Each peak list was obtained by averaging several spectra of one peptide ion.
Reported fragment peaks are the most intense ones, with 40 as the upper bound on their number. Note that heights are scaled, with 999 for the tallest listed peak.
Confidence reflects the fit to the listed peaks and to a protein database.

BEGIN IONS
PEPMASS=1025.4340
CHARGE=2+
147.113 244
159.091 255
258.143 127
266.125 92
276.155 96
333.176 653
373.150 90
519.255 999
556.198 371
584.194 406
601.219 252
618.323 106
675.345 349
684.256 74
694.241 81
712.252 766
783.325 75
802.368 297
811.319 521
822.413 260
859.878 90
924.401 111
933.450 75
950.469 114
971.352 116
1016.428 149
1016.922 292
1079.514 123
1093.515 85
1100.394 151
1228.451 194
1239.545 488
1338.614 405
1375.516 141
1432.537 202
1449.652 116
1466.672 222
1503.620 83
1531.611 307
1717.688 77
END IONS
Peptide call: SDEDHQVC[+57.0215]EQFGVWGEK
Assignment confidence: firm, 99%
Elemental formula: C87H124N24O32S; Theoretical neutral mass: 2048.8534 Da; Protein match: Peroxiredoxin Bcp (bcp, P0AE52); Organism: Escherichia coli; Residues the ladder does not order: S1-D2
Labelled peaks: 147.113 y1, 276.155 y2, 333.176 y3, 519.255 y4, 618.323 y5, 675.345 y6, 822.413 y7, 950.469 y8, 1079.514 y9, 1239.545 y10, 1338.614 y11, 1466.672 y12, 802.368 y13++, 859.878 y14++, 924.401 y15++, 584.194 b5, 712.252 b6, 811.319 b7, 971.352 b8, 1100.394 b9, 1228.451 b10, 1375.516 b11, 1432.537 b12, 1531.611 b13, 1717.688 b14, 258.143 y2-H2O, 933.450 y8-NH3, 1449.652 y12-NH3, 694.241 b6-H2O, 556.198 a5, 684.256 a6, 783.325 a7, 1503.620 a13, 1016.428 p-H2O++, 1016.922 p-NH3++, 266.125 int. HQ, 373.150 int. WGE, 159.091 imm. W

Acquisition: Sample species: Escherichia coli. MS/MS fragmentation: HCD.